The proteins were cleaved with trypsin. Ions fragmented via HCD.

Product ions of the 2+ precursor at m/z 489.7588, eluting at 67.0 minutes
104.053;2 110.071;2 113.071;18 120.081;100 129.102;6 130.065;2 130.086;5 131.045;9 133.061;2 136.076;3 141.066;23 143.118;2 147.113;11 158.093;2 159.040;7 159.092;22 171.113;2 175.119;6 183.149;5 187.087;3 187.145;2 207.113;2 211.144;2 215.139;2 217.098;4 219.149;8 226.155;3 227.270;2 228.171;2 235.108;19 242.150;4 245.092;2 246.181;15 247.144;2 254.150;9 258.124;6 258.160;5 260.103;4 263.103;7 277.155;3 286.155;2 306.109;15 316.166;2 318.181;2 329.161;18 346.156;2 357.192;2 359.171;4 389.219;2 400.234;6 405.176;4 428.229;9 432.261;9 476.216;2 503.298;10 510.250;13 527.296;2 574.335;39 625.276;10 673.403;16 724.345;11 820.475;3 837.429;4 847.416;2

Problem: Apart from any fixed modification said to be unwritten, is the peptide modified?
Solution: Yes. Modification list: carbamylation on the N-terminus.

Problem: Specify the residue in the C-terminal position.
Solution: That is lysine (K).

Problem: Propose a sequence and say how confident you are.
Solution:
1. [Carbamyl]-DFVAAWVK 0.90

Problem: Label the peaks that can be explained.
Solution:
ion	m/z
immonium F	120.081
y1-H2O	129.102
y1-NH3	130.086
a1	131.045
internal VA-CO	143.118
y1	147.113
b1	159.040
immonium W	159.092
internal VA	171.113
internal FV-CO	219.149
y2-H2O	228.171
internal VAA	242.150
y2	246.181
internal FV	247.144
internal AW	258.124
internal WV-CO	258.160
internal WV	286.155
b2	306.109
internal FVA	318.181
internal AAW	329.161
internal AWV	357.192
internal FVAA	389.219
b3	405.176
internal VAAW	428.229
y3	432.261
b4	476.216
y4	503.298
y5	574.335
y6	673.403
y7	820.475

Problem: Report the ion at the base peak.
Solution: The peak at m/z 120.081 is assigned to immonium F, which represents the immonium ion of phenylalanine.

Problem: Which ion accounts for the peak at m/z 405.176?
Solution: m/z 405.176 is identified as b3, representing the first 3 residues (DFV), charge 1+.

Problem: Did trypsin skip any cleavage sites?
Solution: The peptide contains none.